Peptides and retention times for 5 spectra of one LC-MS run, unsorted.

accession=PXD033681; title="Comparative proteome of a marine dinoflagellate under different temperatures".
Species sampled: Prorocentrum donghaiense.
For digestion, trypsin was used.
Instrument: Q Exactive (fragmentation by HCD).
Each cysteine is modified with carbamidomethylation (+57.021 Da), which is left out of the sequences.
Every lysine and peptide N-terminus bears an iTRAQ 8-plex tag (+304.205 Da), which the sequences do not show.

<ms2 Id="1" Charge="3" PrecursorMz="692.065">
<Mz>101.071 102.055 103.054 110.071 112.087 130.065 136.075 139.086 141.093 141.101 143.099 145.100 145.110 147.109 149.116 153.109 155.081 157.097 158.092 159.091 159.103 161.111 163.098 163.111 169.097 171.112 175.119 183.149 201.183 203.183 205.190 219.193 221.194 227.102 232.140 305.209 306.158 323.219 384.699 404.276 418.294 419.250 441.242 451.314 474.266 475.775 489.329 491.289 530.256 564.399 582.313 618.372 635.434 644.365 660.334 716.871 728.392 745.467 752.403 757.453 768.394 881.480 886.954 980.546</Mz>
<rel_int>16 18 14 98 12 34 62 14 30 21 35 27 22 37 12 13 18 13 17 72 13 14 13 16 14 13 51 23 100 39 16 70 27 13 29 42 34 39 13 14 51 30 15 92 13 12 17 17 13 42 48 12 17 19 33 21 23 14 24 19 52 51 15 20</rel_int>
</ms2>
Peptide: NYWLVAATDTAIK (near certain)
Explained peaks: 136.075 Y immonium, 159.091 W immonium, 305.209 cleaved tag, 419.250 b1, 451.314 y1, 564.399 y2, 582.313 b2, 635.434 y3, 768.394 b3, 881.480 b4, 980.546 b5
tR = 55.9 min

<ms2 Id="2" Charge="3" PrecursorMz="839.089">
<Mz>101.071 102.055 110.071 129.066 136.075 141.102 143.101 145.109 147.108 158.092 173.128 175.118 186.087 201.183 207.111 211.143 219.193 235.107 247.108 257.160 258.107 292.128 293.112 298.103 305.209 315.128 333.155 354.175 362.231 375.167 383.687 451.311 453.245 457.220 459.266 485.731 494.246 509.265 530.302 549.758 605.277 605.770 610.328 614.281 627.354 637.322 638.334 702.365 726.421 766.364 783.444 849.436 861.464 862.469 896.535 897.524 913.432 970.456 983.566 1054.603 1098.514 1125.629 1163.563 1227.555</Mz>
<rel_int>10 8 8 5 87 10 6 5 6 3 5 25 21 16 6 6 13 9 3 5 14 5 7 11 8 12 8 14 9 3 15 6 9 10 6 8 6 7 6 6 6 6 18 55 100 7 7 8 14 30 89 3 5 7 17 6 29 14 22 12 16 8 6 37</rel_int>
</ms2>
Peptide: GM[Oxidation]QEFGQEYAASLGVPAGQVR (near certain)
Explained peaks: 101.071 Q immonium, 102.055 E immonium, 129.066 AG internal, 136.075 Y immonium, 158.092 y1-NH3, 175.118 y1, 186.087 GQ internal, 207.111 YA-CO internal, 235.107 YA internal, 257.160 y2-NH3, 258.107 QE internal, 293.112 EY internal, 305.209 cleaved tag, 315.128 GQE internal, 333.155 FGQ internal, 354.175 PAGQ internal, 362.231 b1, 453.245 PAGQV internal, 459.266 y4, 509.265 b2, 530.302 y5, 610.328 y6-NH3, 627.354 y6, 637.322 b3, 702.365 b4-CH4SO, 726.421 y7, 766.364 b4, 783.444 y8, 849.436 b5-CH4SO, 896.535 y9, 913.432 b5, 970.456 b6, 983.566 y10, 1054.603 y11, 1098.514 b7, 1125.629 y12, 1163.563 b8-CH4SO, 1227.555 b8
tR = 44.8 min

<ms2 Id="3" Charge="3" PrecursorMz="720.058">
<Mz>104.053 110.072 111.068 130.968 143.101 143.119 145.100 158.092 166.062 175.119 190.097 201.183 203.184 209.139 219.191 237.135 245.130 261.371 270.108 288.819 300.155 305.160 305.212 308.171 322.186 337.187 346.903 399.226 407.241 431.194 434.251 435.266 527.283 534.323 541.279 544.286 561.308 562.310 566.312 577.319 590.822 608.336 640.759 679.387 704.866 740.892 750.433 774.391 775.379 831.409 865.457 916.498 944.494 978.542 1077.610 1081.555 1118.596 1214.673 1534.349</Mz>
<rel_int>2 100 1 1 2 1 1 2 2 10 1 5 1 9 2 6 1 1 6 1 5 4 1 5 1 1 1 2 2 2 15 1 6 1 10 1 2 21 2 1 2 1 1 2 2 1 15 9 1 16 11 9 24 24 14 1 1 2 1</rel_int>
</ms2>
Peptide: EQPDGLHVIDAIMIFR (near certain)
Explained peaks: 104.053 M immonium, 110.072 H immonium, 158.092 y1-NH3, 175.119 y1, 209.139 HV-CO internal, 237.135 HV internal, 245.130 IM internal, 270.108 PDG internal, 300.155 IDA internal, 305.160 y2-NH3, 305.212 cleaved tag, 308.171 GLH internal, 322.186 y2, 399.226 VIDA internal, 407.241 GLHV internal, 431.194 DAIM internal, 434.251 b1, 435.266 y3, 534.323 a2, 541.279 b7(2+), 562.310 b2, 566.312 y4, 590.822 b8(2+), 679.387 y5, 704.866 b10(2+), 750.433 y6, 774.391 b4, 831.409 b5, 865.457 y7, 916.498 a6, 944.494 b6, 978.542 y8, 1077.610 y9, 1081.555 b7, 1214.673 y10
tR = 57.6 min

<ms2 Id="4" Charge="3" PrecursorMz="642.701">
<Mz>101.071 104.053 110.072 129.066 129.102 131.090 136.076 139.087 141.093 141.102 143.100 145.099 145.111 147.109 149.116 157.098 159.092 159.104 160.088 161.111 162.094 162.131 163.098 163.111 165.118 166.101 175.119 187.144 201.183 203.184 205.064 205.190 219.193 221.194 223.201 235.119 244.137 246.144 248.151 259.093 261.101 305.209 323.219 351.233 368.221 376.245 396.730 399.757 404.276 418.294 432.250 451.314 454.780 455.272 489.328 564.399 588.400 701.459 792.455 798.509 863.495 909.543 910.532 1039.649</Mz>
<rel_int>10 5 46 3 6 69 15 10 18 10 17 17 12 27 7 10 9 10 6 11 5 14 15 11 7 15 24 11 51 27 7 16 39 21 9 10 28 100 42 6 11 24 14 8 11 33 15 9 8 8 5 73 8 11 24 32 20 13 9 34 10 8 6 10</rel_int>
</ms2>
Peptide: AIVM[Oxidation]GAAADGNALK (near certain)
Explained peaks: 104.053 M immonium, 305.209 cleaved tag, 376.245 b1, 451.314 y1, 489.328 b2, 564.399 y2, 588.400 b3, 792.455 b5, 863.495 b6
tR = 29.8 min

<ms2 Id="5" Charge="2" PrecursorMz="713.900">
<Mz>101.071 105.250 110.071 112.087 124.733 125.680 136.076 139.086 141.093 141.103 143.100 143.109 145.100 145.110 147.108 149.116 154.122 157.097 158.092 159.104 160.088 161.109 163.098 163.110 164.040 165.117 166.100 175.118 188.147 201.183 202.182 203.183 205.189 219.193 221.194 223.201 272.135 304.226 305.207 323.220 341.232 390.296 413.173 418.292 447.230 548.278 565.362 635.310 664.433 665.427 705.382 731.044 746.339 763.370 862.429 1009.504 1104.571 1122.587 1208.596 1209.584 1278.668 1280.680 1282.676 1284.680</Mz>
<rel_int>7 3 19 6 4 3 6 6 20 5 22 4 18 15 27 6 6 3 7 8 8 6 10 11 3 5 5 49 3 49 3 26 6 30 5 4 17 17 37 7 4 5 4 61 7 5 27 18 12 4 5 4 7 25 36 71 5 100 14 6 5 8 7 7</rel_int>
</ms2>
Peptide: LFVQSTSANR (near certain)
Explained peaks: 101.071 Q immonium, 112.087 R-NH3 immonium, 158.092 y1-NH3, 175.118 y1, 272.135 y2-NH3, 390.296 a1, 418.292 b1, 447.230 y4, 548.278 y5, 565.362 b2, 635.310 y6, 664.433 b3, 705.382 precursor-NH3(2+), 746.339 y7-NH3, 763.370 y7, 862.429 y8, 1009.504 y9
tR = 26.3 min